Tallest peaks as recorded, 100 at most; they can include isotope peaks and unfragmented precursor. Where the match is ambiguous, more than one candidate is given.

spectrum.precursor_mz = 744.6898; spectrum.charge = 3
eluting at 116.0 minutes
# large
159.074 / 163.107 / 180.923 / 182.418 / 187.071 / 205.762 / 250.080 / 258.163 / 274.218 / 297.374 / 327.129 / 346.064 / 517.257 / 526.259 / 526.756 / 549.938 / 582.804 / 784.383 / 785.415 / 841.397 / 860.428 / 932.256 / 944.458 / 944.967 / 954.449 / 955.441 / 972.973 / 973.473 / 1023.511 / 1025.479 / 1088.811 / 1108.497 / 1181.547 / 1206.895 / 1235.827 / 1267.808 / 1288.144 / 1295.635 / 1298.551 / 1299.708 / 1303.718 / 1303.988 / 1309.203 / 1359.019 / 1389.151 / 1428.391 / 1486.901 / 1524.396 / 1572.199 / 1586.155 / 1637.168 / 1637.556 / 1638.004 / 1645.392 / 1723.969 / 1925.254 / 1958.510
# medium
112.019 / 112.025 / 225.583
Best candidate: GETGPAGRP[Oxidation]GEVGPP[Oxidation]GPP[Oxidation]GP[Oxidation]AGEK
Chance of being right: 0.35
Observed mass: 2231.048 Da
Peaks accounted for:
ion	m/z
y(5)	517.257
y(8)	784.383
y(9)	841.397
y(10)	954.449
y(11) 2+	526.259
y(18) 2+	860.428
y(20) 2+	944.458
y(21) 2+	972.973
y(22) 2+	1023.511
b(2)	187.071
b(11)	1025.479
b(13)	1181.547
b(4)-H2O	327.129
a(2)	159.074
y(11) 2+ M+1	526.756
y(20) 2+ M+1	944.967
y(21) 2+ M+1	973.473

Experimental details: Cleavage enzyme: trypsin. For these measurements the instrument was LTQ Orbitrap Velos.